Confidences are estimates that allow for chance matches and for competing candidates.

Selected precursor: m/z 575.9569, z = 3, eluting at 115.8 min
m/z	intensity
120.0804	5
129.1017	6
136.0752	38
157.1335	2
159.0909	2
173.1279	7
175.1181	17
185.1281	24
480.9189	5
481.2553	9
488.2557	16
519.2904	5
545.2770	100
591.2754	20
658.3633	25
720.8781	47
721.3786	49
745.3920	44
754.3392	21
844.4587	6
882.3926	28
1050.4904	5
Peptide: KGEEFYQVSLGGNAAR, 0.99
Elemental formula: C75H116N22O25
Calculated mass: 1724.8482 Da
Error: +0.4 ppm
Explained intensity: 68%
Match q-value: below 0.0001
Neutral mass: 1724.849 Da
Order not fixed by the main ion series: K1-F5, G12-A15
Ions assigned:
- 545.2770: y6
- 745.3920: y8
- 136.0752: imm. Y
- 882.3926: b7
- 658.3633: y7
- 754.3392: b6
- 591.2754: b5
- 175.1181: y1
- 488.2557: y5
- 844.4587: y9
- 120.0804: imm. F
- 1050.4904: b9-H2O

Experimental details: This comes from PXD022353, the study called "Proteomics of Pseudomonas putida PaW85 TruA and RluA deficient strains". Organism(s): Pseudomonas putida KT2440. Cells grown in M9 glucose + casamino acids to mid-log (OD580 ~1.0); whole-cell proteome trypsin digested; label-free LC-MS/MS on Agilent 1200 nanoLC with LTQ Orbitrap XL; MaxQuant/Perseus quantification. The sample: strain: PaW85 (KT2440 isogenic); material: whole cells; genotype: rluA deletion; medium: M9 glucose + casamino acids; time: mid-log phase. The enzyme used for digestion was trypsin. Instrument used: LTQ Orbitrap XL.